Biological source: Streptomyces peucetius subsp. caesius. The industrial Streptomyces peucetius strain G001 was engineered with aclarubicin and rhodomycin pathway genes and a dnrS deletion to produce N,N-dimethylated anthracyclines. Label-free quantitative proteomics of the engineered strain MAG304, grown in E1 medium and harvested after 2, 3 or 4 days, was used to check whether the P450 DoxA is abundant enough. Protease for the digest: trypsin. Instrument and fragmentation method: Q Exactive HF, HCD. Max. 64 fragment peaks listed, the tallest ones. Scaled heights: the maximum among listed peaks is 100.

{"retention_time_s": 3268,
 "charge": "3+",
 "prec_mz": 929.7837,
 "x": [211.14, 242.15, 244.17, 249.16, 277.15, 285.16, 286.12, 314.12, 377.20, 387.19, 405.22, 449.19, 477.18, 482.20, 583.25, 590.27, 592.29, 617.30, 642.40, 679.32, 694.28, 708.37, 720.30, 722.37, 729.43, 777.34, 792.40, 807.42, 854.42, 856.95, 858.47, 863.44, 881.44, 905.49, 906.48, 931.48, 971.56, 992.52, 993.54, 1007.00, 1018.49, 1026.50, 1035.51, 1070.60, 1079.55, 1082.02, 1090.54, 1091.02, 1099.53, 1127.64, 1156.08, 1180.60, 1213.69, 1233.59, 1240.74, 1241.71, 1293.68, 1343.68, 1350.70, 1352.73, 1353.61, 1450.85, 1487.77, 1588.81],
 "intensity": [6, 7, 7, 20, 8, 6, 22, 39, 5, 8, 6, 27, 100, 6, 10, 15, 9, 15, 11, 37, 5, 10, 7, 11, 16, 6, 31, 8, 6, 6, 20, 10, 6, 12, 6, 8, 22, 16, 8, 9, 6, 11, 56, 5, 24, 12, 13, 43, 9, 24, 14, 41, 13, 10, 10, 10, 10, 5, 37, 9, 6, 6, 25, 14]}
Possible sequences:
  C(+39.99)GIYLQGGTEHTHGITSSLLSNTAMR 70%
Precursor neutral mass: 2786.329 Da
Peaks accounted for:
242.15,LQ internal
249.16,IY-CO internal
277.15,IY internal
286.12,a3
314.12,b3
377.20,y3
405.22,YLQ internal
449.19,a4
477.18,b4
590.27,b5
592.29,y5
679.32,y6
792.40,y7
854.42,y16-H2O^2
863.44,y16^2
905.49,y8
992.52,y9
1007.00,y19^2
1026.50,y20-H2O^2
1035.51,y20^2
1079.55,y10
1090.54,y21-H2O^2
1091.02,y21-NH3^2
1099.53,y21^2
1156.08,y22^2
1180.60,y11
1293.68,y12
1350.70,y13
1487.77,y14
1588.81,y15